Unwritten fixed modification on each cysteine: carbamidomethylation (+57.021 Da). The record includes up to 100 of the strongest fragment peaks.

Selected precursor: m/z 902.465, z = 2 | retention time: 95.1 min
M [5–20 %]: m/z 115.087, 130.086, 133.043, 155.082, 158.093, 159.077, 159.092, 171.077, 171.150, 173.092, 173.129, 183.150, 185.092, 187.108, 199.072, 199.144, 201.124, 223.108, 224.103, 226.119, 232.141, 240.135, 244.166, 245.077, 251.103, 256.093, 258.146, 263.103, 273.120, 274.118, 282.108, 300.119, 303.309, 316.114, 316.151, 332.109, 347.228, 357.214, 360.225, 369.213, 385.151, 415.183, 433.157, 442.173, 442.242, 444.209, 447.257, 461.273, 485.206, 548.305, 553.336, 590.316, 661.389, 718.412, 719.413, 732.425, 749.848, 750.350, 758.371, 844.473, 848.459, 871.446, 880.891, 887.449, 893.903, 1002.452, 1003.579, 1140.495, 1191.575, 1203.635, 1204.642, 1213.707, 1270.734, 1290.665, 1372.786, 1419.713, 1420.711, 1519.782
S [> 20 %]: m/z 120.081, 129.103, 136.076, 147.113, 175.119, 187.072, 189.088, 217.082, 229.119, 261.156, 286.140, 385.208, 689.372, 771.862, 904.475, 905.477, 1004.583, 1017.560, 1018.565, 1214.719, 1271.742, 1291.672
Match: none found
Neutral mass: 1802.915 Da

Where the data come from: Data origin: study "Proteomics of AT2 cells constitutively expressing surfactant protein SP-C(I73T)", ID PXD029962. The biological source of the sample is Mus musculus. Sample details: strain: C57BL/6J; material: isolated lung alveolar type 2 cells; genotype: wild type (WT/CreERT). Protease for the digest: trypsin. Acquired on Q Exactive HF with HCD.